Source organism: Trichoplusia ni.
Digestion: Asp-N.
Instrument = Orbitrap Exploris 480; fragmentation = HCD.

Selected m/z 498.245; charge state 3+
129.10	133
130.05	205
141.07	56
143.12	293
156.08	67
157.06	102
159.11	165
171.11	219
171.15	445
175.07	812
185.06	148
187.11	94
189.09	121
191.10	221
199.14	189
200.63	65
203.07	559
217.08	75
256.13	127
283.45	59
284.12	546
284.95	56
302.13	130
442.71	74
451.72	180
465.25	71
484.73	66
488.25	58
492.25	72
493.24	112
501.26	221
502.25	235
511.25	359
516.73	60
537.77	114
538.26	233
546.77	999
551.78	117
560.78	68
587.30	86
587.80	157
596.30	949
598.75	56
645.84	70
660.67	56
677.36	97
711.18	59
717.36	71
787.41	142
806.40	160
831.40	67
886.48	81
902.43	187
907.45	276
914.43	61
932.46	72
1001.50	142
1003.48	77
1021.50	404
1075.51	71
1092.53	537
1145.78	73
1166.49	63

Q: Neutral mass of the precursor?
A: Result 1491.713 Da; calc: (m/z − 1.00728) × 3.

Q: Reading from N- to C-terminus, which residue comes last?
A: Alanine [A].

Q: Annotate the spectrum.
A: y2 +TA = 191.10, y6 = 677.36, y7 +E = 806.40, y8 +T = 907.45, y9 +N = 1021.50, y9++ = 511.25, y10 +A = 1092.53, y10++ = 546.77, y11++ +V = 596.30, y12++ +V = 645.84, b2 +DS = 203.07, b3 +V = 302.13, y9-H2O = 1003.48, y9-H2O++ = 502.25, y10-NH3 = 1075.51, y10-H2O++ = 537.77, y11-H2O++ = 587.30, b2-H2O = 185.06, b3-H2O = 284.12, a2 = 175.07, internal VA-CO = 143.12, internal SV-CO = 159.11, internal VA = 171.11, internal VV-CO = 171.15, internal SV = 187.11, internal DT-CO = 189.09, internal VV = 199.14, internal DT = 217.08

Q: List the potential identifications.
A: DSVVANTERSKDTA
Confidence in the match: very high, 99%

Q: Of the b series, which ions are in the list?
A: b2 and b3.